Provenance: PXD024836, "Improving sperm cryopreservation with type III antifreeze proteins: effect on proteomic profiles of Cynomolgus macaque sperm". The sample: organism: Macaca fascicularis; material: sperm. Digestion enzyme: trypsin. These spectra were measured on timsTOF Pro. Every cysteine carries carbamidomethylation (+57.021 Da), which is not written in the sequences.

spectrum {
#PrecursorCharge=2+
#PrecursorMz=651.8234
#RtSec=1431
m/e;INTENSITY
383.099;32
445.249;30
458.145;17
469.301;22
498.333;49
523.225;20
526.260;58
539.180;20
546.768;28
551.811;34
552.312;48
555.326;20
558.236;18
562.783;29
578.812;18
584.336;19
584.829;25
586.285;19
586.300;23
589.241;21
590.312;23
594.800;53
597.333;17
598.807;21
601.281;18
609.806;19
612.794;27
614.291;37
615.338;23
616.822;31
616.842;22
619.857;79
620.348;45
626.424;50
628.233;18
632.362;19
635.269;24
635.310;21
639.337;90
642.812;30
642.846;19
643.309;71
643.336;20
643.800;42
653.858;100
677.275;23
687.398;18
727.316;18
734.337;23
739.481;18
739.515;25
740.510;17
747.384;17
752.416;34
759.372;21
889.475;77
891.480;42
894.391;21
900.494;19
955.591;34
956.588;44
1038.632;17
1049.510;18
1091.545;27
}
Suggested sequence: NPSDHLITSYR
Est. probability: 99%
Formula: C56H87N17O19; Calculated monoisotopic mass: 1301.6364 Da; Precursor error: -3.2 ppm; Cleavages seen: 6 of 10; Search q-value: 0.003; Observed mass: 1301.632 Da; Stretches of unproven order: S3-D4, T8-R11
Annotated peaks:
526.260  y(4)
639.337  y(5) +I
752.416  y(6) +L
889.475  y(7) +H
445.249  y(7)²⁺
1091.545  y(9) +SD
594.800  y(10)²⁺ +P
586.285  y(10)-NH3²⁺
759.372  b(7)-H2O
642.812  prec-H2O²⁺
643.309  prec-NH3²⁺